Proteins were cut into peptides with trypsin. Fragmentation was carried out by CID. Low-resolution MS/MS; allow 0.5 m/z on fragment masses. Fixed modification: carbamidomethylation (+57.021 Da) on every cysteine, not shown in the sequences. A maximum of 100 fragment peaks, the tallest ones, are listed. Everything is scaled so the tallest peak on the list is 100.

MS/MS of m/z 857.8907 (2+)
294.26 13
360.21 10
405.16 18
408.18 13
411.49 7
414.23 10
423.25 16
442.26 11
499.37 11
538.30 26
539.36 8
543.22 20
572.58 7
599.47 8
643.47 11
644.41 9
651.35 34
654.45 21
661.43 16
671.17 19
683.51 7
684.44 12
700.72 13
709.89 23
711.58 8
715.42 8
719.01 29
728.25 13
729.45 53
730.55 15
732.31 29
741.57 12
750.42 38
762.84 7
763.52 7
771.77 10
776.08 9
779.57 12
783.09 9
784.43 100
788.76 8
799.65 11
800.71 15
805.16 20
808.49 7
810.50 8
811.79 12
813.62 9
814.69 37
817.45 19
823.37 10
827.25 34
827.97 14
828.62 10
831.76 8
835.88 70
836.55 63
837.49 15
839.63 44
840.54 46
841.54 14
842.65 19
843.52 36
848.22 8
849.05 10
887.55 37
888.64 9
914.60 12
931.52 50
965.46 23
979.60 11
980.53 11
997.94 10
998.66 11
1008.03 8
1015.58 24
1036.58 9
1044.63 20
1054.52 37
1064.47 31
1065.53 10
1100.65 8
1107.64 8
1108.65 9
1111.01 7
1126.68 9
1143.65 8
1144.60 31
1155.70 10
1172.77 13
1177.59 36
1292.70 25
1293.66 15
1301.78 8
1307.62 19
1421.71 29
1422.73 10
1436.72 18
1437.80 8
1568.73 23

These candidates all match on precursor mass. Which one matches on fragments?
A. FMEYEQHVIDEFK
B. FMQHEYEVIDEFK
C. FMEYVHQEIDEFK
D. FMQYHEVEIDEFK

A
Matched b and y ion counts: 24 for A, 17 for B, 18 for C and 16 for D.

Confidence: 99%
Annotation: 294.26 (y(2)), 408.18 (b(3)), 423.25 (y(3)), 538.30 (y(4)), 539.36 (y(4) isotope), 543.22 (a(4)), 651.35 (y(5)), 654.45 (y(10) 2+), 719.01 (y(11) 2+), 750.42 (y(6)), 784.43 (y(12) 2+), 849.05 (precursor-H2O 2+), 887.55 (y(7)), 888.64 (y(7) isotope), 965.46 (b(7)), 1015.58 (y(8)), 1064.47 (b(8)), 1065.53 (b(8) isotope), 1144.60 (y(9)), 1177.59 (b(9)), 1292.70 (b(10)), 1293.66 (b(10) isotope), 1307.62 (y(10)), 1421.71 (b(11)), 1422.73 (b(11) isotope), 1436.72 (y(11)), 1437.80 (y(11) isotope), 1568.73 (b(12))